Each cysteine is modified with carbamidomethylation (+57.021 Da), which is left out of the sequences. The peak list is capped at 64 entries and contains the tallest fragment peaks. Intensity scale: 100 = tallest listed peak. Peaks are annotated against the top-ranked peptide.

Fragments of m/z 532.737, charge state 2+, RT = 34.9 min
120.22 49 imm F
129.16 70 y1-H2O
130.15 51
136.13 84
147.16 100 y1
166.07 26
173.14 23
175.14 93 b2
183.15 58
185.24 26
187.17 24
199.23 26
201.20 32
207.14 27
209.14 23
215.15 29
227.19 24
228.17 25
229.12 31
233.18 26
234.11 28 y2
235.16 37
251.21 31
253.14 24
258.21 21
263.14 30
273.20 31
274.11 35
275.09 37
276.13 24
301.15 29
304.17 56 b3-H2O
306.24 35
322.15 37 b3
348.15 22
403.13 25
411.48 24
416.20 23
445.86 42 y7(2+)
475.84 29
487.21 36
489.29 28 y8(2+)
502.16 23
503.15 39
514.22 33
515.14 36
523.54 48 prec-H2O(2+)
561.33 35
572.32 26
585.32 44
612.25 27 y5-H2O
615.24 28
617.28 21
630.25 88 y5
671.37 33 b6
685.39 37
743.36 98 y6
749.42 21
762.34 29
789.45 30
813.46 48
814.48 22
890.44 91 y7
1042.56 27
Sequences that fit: {"SSFLVDCSK plus a sodium ion in place of a proton (+21.982 Da), site not determined": 0.90}
Protein's organism: Homo sapiens
Measured neutral mass: 1063.459 Da

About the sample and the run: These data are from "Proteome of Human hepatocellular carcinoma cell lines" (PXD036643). Organism(s): Homo sapiens. Recorded for this sample: run type: fraction series; strain: HCCLM3; material: cultured cells; health: hepatocellular carcinoma; medium: DMEM with 10% fetal bovine serum; extract: whole-cell lysate tryptic peptides, high-pH reversed-phase fractionated; fraction: 3. Enzyme: trypsin. Spectra were acquired by HCD fragmentation; the instrument was Q Exactive HF. MS2 resolution: low (0.5 m/z tolerance).